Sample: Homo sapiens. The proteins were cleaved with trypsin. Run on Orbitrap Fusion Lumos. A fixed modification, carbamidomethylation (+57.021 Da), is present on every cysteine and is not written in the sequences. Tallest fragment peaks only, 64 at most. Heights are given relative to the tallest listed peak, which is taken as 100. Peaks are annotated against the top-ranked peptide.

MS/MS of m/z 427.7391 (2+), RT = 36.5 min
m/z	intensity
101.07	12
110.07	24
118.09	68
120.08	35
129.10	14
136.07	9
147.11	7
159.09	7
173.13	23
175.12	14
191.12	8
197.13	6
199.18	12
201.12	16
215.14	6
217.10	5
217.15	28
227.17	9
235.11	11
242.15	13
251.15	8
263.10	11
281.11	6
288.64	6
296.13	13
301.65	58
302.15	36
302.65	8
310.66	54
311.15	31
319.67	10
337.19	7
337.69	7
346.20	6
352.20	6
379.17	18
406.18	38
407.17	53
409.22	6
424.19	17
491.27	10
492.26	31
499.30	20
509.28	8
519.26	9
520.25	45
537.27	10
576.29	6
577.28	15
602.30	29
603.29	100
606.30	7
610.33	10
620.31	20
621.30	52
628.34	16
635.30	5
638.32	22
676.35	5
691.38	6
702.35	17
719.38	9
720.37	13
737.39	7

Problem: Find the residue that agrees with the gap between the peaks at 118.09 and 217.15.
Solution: The interval measures 99.06 and matches valine (V), residue mass 99.07.

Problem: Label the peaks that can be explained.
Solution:
ion	m/z
a1	101.07
immonium H	110.07
y1	118.09
int. TV-CO	173.13
int. IT-H2O	197.13
int. TV	201.12
int. IT	215.14
y2	217.15
int. HI	251.15
int. GTH	296.13
b6-H2O^2	310.66
b6-NH3^2	311.15
b6^2	319.67
int. THI	352.20
b4-H2O	406.18
b4-NH3	407.17
int. GTHI	409.22
b4	424.19
a5	509.28
b5-H2O	519.26
b5-NH3	520.25
b5	537.27
a6	610.33
b6-H2O	620.31
b6-NH3	621.30
b6	638.32
b7-H2O	719.38
b7-NH3	720.37
b7	737.39

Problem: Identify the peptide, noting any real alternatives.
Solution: QGTHITVV 95%